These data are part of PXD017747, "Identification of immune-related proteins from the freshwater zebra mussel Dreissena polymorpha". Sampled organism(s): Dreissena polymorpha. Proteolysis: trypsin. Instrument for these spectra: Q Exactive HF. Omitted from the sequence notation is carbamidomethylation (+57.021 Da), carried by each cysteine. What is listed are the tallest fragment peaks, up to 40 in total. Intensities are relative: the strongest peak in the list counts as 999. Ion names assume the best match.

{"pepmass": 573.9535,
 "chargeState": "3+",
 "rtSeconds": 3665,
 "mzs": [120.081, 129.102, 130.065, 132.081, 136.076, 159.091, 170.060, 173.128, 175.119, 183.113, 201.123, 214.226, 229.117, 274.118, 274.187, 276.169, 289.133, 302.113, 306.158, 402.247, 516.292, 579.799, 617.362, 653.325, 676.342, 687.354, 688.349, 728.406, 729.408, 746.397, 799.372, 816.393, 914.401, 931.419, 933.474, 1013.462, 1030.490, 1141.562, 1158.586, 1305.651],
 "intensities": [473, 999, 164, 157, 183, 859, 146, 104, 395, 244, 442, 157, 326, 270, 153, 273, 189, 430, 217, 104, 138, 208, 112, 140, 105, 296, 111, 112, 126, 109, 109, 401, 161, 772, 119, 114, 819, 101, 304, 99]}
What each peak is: immonium F 120.081, immonium W 159.091, y1 175.119, a2 201.123, b2 229.117, internal DW-CO 274.118, y2 274.187, internal FK 276.169, internal DW 302.113, y3 402.247, y4 516.292, y10++ 579.799, y11++ 653.325, y6 687.354, y7-NH3 799.372, y7 816.393, y8-NH3 914.401, y8 931.419, y9-NH3 1013.462, y9 1030.490, y10-NH3 1141.562, y10 1158.586, y11 1305.651
Hits:
1) IDWFKVDENGNQVR | firm
Modified residues: none; Chemical formula: C76H114N22O24; Precursor error: +0.6 ppm; Explained intensity: 69%; Backbone bonds with an ion: 11 of 13; Taxon: Dreissena polymorpha; Measured neutral mass: 1718.839 Da